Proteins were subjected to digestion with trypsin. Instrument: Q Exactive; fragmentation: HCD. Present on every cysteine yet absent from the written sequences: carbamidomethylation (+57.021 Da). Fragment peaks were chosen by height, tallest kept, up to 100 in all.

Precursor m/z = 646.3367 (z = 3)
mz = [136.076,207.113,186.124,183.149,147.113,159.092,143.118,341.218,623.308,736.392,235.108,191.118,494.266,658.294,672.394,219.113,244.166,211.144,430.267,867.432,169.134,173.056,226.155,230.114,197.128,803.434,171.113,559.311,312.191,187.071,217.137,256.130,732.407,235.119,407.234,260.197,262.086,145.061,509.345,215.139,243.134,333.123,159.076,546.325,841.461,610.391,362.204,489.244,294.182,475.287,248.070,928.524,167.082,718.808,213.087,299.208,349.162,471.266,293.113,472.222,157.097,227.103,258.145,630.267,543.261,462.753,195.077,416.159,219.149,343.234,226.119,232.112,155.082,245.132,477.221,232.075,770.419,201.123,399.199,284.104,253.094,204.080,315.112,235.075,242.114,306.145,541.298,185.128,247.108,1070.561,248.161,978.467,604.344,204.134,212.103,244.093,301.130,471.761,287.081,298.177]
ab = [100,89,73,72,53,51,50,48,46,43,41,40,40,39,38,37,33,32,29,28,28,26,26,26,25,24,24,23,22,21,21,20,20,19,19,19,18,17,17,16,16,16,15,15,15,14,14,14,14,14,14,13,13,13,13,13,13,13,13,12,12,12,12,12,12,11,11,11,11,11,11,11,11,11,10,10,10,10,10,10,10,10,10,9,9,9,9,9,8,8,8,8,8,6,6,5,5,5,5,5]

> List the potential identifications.
IGKPITCATQMLESM[Oxidation]IK, high, 99%

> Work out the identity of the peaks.
- 147.11: y1
- 260.20: y2
- 407.23: y3
- 494.27: y4
- 623.31: y5
- 736.39: y6
- 867.43: y7
- 171.11: b2
- 299.21: b3
- 509.35: b5
- 610.39: b6
- 770.42: b7
- 841.46: b8
- 471.76: b9(2+)
- 1070.56: b10
- 343.23: y3-64
- 430.27: y4-64
- 559.31: y5-64
- 672.39: y6-64
- 803.43: y7-64
- 978.47: y8-17
- 489.24: y8-18(2+)
- 462.75: b9-18(2+)
- 143.12: a2
- 294.18: int. PIT-18
- 312.19: int. PIT
- 315.11: int. TCA-18
- 333.12: int. TCA
- 472.22: int. PITC
- 543.26: int. PITCA

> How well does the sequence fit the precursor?
Expected m/z 646.3350; deviation +2.6 ppm.